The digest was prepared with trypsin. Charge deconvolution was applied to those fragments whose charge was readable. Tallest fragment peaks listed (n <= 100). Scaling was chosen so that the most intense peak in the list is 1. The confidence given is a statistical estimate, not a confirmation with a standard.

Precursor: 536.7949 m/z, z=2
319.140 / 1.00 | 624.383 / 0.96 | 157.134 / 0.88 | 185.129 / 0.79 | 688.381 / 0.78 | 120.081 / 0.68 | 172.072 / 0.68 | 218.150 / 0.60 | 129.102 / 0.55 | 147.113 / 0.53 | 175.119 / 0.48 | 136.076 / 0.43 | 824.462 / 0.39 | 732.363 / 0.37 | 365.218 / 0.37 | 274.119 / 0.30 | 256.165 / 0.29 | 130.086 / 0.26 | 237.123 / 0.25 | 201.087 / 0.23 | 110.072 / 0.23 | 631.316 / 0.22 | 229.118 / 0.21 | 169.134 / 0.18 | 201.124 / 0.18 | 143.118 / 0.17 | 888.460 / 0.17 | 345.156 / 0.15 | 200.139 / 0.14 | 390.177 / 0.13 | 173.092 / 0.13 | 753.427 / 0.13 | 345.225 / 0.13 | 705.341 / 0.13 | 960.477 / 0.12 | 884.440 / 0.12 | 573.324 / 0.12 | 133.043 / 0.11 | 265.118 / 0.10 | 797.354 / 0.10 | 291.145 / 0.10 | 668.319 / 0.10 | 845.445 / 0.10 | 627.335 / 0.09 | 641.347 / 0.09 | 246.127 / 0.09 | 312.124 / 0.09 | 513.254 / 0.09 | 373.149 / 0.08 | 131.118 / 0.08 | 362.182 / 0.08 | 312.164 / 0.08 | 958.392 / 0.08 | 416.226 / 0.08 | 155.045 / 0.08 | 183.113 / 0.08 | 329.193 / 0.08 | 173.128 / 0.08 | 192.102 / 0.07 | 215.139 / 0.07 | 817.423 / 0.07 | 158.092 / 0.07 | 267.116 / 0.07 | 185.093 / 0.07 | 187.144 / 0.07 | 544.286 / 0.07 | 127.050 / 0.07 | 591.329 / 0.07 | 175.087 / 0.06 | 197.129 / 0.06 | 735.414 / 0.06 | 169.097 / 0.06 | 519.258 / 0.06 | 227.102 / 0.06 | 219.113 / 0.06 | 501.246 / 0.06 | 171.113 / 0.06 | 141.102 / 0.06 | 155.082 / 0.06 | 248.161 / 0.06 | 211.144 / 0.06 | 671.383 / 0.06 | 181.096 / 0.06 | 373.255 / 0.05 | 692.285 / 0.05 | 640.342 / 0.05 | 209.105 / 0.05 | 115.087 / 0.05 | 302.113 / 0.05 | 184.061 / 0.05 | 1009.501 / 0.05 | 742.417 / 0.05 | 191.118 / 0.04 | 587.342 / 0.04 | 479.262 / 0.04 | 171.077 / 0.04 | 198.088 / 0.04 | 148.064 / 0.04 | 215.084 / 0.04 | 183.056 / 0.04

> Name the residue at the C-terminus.
R (arginine).

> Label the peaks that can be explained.
  175.12 y1
  373.26 y3
  591.33 y5
  688.38 y6
  817.42 y7
  888.46 y8
  185.13 b2
  256.17 b3
  158.09 y1-NH3
  624.38 y6-CH4SO
  753.43 y7-CH4SO
  824.46 y8-CH4SO
  157.13 a2

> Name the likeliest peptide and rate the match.
* ALAEPAM[+15.9949]VVR	near certain

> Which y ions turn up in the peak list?
y1, y3, y5, y6, y7 and y8.

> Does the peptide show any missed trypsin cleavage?
Count: 0.

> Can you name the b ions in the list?
b2 and b3.

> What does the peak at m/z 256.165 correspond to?
The m/z 256.165 peak is b3, meaning the first 3 residues (ALA), charge 1+.